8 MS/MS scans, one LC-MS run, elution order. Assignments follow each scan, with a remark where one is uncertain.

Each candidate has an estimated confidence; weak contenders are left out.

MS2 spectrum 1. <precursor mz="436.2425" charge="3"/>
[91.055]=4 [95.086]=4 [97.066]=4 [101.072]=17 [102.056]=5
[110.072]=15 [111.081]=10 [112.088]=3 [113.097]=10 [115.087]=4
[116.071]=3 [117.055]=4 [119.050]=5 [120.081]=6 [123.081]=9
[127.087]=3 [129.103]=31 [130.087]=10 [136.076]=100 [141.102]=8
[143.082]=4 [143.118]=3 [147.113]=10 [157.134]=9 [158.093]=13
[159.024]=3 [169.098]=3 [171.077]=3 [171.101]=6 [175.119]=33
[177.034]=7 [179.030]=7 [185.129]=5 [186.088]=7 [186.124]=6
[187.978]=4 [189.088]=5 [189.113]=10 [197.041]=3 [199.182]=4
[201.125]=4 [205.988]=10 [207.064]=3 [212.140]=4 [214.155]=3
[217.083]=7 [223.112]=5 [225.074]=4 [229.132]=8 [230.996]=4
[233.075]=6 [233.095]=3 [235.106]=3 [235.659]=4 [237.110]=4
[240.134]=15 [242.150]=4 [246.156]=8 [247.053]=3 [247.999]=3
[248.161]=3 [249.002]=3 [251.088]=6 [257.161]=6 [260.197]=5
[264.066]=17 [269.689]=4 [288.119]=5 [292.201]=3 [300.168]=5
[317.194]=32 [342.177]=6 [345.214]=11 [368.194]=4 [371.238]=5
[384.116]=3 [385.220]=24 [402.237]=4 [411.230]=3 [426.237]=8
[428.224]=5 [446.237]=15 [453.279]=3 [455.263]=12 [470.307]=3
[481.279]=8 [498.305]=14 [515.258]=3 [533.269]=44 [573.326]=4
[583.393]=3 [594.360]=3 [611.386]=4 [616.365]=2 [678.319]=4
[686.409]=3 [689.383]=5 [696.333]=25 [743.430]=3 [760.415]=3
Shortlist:
* (+57.02)-AKQLLYSEAAR (medium, 65%)
* AK(+57.02)QLLYSEAAR (very low, 10%)
* none of these (very low, 25%)
The doubt is over which residue is modified.
Matched peaks (best match): {"a1": 101.072, "imm(E)": 102.056, "imm(R-NH3)": 112.088, "int AA-CO": 115.087, "b2-H2O²⁺": 120.081, "imm(Y)": 136.076, "int AA": 143.082, "y1-NH3": 158.093, "y1": 175.119, "int SE-CO": 189.088, "int QL-CO": 214.155, "int SE": 217.083, "y2-NH3": 229.132, "b2-NH3": 240.134, "int QL": 242.150, "y2": 246.156, "b2": 257.161, "int SEA": 288.119, "y3-NH3": 300.168, "y3": 317.194, "b3-NH3": 368.194, "b3": 385.220, "y4-H2O": 428.224, "y4": 446.237, "a4": 470.307, "b4-NH3": 481.279, "b4": 498.305, "y5-H2O": 515.258, "y5": 533.269, "a5": 583.393, "b5-NH3": 594.360, "b5": 611.386, "y6-H2O": 678.319, "y6": 696.333}

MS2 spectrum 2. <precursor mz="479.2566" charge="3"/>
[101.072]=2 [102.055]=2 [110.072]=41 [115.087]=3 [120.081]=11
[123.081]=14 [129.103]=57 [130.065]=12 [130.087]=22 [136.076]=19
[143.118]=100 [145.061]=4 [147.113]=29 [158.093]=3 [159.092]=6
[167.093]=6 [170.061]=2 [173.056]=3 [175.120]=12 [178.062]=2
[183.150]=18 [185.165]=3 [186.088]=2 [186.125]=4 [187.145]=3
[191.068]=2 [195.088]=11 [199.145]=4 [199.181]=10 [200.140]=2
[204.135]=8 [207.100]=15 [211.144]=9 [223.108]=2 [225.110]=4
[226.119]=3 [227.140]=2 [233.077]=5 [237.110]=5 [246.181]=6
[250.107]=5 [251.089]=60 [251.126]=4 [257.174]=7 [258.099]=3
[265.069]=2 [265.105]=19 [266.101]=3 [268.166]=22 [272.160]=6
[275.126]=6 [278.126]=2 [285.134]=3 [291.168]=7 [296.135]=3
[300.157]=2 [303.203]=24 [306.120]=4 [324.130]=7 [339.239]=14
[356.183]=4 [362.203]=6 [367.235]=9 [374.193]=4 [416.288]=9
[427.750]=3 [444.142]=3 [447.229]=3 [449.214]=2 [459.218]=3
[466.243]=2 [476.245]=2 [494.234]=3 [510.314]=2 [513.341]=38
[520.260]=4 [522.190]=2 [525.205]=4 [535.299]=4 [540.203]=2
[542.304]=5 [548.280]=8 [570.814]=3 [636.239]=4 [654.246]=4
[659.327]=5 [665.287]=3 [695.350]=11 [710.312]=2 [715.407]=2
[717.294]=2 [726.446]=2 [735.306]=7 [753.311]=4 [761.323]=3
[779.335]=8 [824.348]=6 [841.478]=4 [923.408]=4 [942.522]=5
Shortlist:
* (+57.02)-IEGHTDNVPIGVK (low, 50%)
* IEGH(+57.02)TDNVPIGVK (very low, 15%)
* IE(+57.02)GHTDNVPIGVK (very low, 5%)
* none of these (very low, 30%)
The doubt is over which residue is modified.
Matched peaks (best match): {"imm(E)": 102.055, "imm(H)": 110.072, "y1-H2O": 129.103, "y1-NH3": 130.087, "a1": 143.118, "y1": 147.113, "y2": 246.181, "y5²⁺": 257.174, "int PIG": 268.166, "a2": 272.160, "int GHT-H2O": 278.126, "int GHT": 296.135, "b2": 300.157, "y3": 303.203, "int EGH-H2O": 306.120, "int EGH": 324.130, "int VPIG": 367.235, "y4": 416.288, "a4": 466.243, "b4": 494.234, "y5": 513.341, "b6": 710.312, "y7": 726.446, "b7": 824.348, "y8": 841.478, "y9": 942.522}

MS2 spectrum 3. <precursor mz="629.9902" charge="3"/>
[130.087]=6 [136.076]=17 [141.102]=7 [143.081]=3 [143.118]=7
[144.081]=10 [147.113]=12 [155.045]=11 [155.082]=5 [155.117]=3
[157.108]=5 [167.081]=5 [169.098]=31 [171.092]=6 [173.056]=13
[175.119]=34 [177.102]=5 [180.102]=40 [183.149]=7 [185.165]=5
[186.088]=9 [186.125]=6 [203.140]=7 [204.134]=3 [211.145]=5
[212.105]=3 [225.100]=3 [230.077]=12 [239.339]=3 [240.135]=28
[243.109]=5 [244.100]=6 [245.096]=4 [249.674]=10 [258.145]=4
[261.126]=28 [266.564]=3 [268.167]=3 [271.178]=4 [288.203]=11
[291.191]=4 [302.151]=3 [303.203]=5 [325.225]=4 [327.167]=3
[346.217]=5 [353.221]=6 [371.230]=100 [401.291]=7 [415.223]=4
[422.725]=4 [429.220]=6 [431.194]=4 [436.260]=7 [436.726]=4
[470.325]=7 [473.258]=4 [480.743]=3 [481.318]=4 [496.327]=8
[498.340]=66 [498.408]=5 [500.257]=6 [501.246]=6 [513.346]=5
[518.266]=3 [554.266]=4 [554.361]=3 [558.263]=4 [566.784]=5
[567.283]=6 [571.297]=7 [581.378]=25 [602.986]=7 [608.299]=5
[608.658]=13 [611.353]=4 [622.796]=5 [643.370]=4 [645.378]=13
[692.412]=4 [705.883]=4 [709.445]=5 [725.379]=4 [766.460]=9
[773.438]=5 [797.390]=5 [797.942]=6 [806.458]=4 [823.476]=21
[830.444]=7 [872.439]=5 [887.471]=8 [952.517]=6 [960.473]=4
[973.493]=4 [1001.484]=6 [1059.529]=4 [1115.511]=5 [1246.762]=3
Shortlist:
* (+27.99)-SGGGKRPGFEGGQM(+15.99)PLIR (fairly high, 85%)
* none of these (very low, 15%)
Order taken from the database: S1-G2, G4-R6, P7-G8
Matched peaks: {"b2-H2O": 155.045, "y1-H2O": 157.108, "b2": 173.056, "y1": 175.119, "b3": 230.077, "int GGQ": 243.109, "y4²⁺": 249.674, "y2-NH3": 271.178, "y2": 288.203, "int PGF": 302.151, "y3": 401.291, "int PGFE": 431.194, "b9²⁺": 436.726, "y4-NH3": 481.318, "y4": 498.340, "y9-NH3²⁺": 500.257, "b10²⁺": 501.246, "b6-NH3": 554.266, "b12²⁺": 558.263, "b6": 571.297, "y5-CH4SO": 581.378, "p-CH4SO³⁺": 608.658, "y5": 645.378, "b8": 725.379, "y7-CH4SO": 766.460, "y6": 773.438, "y8-CH4SO": 823.476, "y7": 830.444, "b9": 872.439, "y8": 887.471, "y9-CH4SO": 952.517, "a10": 973.493, "b10": 1001.484, "b12": 1115.511}

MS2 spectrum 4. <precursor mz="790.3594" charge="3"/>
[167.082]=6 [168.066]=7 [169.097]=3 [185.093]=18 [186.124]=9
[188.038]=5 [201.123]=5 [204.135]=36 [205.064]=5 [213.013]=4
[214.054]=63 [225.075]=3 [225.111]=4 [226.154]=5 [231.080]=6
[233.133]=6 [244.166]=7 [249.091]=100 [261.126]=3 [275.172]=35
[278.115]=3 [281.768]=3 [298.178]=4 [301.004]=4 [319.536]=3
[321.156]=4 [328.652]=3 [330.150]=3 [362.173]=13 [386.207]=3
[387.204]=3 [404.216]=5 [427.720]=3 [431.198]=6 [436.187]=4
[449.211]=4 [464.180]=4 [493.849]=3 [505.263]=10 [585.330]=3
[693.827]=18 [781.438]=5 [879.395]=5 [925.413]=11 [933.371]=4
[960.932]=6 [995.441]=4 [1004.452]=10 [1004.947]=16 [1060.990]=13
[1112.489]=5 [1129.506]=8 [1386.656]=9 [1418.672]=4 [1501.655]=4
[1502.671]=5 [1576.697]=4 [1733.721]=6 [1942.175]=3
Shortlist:
* TM(+15.99)ISAGGYADTRPVESN(-17.03)DTEAGK (medium, 70%)
* none of these (very low, 30%)
Matched peaks: {"b2-CH4SO": 185.093, "y2-H2O": 186.124, "int IS": 201.123, "y2": 204.135, "b2-H2O": 231.080, "int M(+15.99)I-CO": 233.133, "b2": 249.091, "int M(+15.99)I": 261.126, "y3": 275.172, "int GGY": 278.115, "b3-CH4SO": 298.178, "b3": 362.173, "y4-H2O": 386.207, "y4": 404.216, "b4-H2O": 431.198, "b4": 449.211, "y5": 505.263, "y13²⁺": 693.827, "y18²⁺": 925.413, "y9": 933.371, "y19²⁺": 960.932, "y20-H2O²⁺": 995.441, "y20²⁺": 1004.452, "y20²⁺ M+1": 1004.947, "y21²⁺": 1060.990, "y11-NH3": 1112.489, "y11": 1129.506, "y13": 1386.656, "b14-H2O": 1418.672, "y14": 1501.655, "y14 M+1": 1502.671}

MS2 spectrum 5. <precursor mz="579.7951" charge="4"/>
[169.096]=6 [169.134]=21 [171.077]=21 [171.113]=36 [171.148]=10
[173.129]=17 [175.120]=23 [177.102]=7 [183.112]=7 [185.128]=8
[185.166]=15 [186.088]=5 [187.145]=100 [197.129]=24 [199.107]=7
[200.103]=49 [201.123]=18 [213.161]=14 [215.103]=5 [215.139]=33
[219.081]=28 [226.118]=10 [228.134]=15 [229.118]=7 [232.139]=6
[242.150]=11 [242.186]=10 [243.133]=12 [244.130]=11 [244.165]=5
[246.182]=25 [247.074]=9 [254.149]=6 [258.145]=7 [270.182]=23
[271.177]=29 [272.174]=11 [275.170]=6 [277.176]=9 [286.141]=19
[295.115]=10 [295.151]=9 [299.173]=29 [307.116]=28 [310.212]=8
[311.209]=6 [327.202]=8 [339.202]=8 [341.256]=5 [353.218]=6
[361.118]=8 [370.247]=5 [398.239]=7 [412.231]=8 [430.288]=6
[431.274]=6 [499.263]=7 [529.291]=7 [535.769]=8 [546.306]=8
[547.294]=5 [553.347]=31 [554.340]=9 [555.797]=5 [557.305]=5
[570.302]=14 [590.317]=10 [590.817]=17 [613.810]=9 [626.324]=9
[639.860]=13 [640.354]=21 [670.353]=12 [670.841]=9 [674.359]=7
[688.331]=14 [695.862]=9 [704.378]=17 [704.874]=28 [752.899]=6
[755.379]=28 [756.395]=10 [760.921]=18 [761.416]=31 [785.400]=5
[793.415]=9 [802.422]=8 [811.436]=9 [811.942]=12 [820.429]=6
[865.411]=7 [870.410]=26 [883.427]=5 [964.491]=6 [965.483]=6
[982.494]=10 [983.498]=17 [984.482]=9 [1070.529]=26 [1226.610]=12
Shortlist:
* AVDMNAQGFGTLKVQEHQDVK isolated at M+1 (fairly high, 90%)
Order taken from the database: A1-V2, M4-Q7, G8-L12, H17-D19, V20-K21
Matched peaks: {"b2": 171.113, "y2": 246.182, "a3": 258.145, "b3": 286.141, "y7³⁺": 295.151, "y14³⁺": 529.291, "y9-NH3²⁺": 547.294, "y9²⁺": 555.797, "y5": 626.324, "y6": 755.379, "y13-NH3²⁺": 756.395, "y14²⁺": 793.415, "y7-H2O": 865.411, "y7": 883.427, "y8-H2O": 964.491, "y8-NH3": 965.483, "y8": 982.494, "y8 M+1": 983.498}

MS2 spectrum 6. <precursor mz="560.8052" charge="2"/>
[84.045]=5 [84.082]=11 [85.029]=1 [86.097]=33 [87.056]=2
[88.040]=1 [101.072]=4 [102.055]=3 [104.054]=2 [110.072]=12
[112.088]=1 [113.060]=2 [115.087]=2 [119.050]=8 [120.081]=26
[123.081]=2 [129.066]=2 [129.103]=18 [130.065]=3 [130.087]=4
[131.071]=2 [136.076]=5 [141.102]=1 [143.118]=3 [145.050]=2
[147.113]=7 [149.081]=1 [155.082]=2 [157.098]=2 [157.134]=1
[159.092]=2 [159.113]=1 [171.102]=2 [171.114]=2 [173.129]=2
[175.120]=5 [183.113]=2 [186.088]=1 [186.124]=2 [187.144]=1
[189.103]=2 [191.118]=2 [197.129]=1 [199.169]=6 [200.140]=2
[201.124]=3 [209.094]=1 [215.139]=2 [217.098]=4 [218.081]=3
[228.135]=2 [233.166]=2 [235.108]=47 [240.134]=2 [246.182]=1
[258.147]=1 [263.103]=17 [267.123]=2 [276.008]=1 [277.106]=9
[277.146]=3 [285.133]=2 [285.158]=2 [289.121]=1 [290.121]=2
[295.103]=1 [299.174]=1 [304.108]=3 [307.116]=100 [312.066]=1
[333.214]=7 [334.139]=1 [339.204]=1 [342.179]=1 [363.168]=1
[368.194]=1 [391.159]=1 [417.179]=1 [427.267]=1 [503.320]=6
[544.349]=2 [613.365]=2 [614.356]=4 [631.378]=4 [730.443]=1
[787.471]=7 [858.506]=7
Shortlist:
* N(+0.98)FAGVQGLSVK (high, 99%)
Order taken from the database: N1-F2, G7-L8
Matched peaks: {"imm(Q-NH3)": 84.045, "imm(K-NH3)": 84.082, "imm(L/I)": 86.097, "a1": 88.040, "imm(Q)": 101.072, "imm(F)": 120.081, "y1-H2O": 129.103, "y1-NH3": 130.087, "y1": 147.113, "int AGV": 228.135, "a2": 235.108, "int GLS-H2O": 240.134, "y2": 246.182, "int GLS": 258.147, "b2": 263.103, "int GVQ": 285.158, "int QGL": 299.174, "y3": 333.214, "b3": 334.139, "int GVQG": 342.179, "a4": 363.168, "b4": 391.159, "y5": 503.320, "y6-H2O": 613.365, "y6-NH3": 614.356, "y6": 631.378, "y7": 730.443, "y8": 787.471, "y9": 858.506}

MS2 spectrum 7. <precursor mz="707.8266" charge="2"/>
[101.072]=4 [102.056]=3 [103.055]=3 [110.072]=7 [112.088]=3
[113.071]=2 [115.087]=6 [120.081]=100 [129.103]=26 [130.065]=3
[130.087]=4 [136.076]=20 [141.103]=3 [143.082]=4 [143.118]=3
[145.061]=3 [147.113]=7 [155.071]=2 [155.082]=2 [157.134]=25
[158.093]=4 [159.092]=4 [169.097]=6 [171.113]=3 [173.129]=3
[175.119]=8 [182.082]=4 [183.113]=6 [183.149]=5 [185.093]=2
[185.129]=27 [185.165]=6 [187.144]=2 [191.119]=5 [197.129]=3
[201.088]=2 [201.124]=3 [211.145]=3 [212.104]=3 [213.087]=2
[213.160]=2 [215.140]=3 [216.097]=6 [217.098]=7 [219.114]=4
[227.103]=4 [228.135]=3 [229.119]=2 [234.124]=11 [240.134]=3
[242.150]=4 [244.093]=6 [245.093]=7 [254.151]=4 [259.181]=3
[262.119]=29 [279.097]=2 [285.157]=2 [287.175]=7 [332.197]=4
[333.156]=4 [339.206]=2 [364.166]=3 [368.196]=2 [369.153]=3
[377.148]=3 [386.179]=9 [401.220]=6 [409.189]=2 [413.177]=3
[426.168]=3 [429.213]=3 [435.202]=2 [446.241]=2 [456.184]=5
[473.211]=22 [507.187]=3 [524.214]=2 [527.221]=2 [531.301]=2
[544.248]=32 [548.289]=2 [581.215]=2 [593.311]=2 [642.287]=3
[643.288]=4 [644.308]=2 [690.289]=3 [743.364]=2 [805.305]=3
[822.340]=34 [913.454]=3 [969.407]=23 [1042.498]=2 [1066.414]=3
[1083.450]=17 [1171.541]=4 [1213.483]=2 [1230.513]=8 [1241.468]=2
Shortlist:
* LAFNFDYASGD(-18.01)GR (fairly high, 85%)
* none of these (very low, 15%)
Order taken from the database: L1-A2, D6-Y7, G10-G12
Matched peaks: {"imm(R-NH3)": 112.088, "imm(F)": 120.081, "imm(Y)": 136.076, "int SG": 145.061, "a2": 157.134, "y1-NH3": 158.093, "y1": 175.119, "b2": 185.129, "int AF-CO": 191.119, "int ASG": 216.097, "int AF": 219.114, "int FN-CO": 234.124, "int FN": 262.119, "int DY": 279.097, "b3": 332.197, "int AFN": 333.156, "y4-NH3": 369.153, "int NFD": 377.148, "y4": 386.179, "int FNF": 409.189, "int FDY": 426.168, "b4-NH3": 429.213, "b4": 446.241, "y5-NH3": 456.184, "y5": 473.211, "int FNFD": 524.214, "y6-NH3": 527.221, "y6": 544.248, "b5": 593.311, "y7-NH3": 690.289, "y8-NH3": 805.305, "y8": 822.340, "y9": 969.407, "y10": 1083.450, "y11-NH3": 1213.483, "y11": 1230.513}

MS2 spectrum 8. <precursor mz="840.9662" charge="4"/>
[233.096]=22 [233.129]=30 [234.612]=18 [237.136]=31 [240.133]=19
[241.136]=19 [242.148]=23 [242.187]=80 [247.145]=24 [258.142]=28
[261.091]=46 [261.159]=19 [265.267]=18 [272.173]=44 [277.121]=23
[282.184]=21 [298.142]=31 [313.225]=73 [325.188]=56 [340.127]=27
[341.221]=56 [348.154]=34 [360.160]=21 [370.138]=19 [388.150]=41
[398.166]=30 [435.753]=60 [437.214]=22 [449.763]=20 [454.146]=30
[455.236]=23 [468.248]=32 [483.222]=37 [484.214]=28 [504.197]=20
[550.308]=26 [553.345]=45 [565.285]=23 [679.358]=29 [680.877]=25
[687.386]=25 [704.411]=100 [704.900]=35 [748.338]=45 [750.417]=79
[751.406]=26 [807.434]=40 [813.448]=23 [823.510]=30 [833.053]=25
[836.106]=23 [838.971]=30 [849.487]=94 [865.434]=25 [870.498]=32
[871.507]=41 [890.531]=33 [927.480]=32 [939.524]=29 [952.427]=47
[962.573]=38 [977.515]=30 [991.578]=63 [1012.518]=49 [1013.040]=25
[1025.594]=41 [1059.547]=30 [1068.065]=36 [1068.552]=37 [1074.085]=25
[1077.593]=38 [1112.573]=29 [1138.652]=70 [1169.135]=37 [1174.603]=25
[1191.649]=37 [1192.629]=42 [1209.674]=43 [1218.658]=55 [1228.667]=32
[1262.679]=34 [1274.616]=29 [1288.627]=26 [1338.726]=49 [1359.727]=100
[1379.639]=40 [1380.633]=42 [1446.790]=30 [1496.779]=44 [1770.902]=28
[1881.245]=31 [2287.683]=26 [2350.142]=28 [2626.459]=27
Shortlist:
* IKAIN(+0.98)GNTIVLAQGLKNDHPANDIVTVEFVR (medium, 80%)
* IKAINGN(+0.98)TIVLAQGLKNDHPANDIVTVEFVR (very low, 15%)
The doubt is over which residue is modified.
Matched peaks (best match): {"b2": 242.187, "b3": 313.225, "y5²⁺": 325.188, "int N(+0.98)GNT": 388.150, "int PAND": 398.166, "y4": 550.308, "y6": 750.417, "b8": 813.448, "y7": 849.487, "y16²⁺": 927.480, "y8": 962.573, "b10": 1025.594, "y9": 1077.593, "y10-NH3": 1174.603, "y10": 1191.649, "y11": 1262.679, "y12": 1359.727, "y13": 1496.779}

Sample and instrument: Sample organism: Nitrospira moscoviensis. Sample conditions: strain: M-1; genome: NZ_CP011801.1; material: cells; medium: NOB mineral salts medium with nitrite; setting: membrane bioreactor, steady state; extract: membrane protein fraction (DDM solubilised). The protein sample was treated with trypsin for digestion. Acquisition instrument: Q Exactive.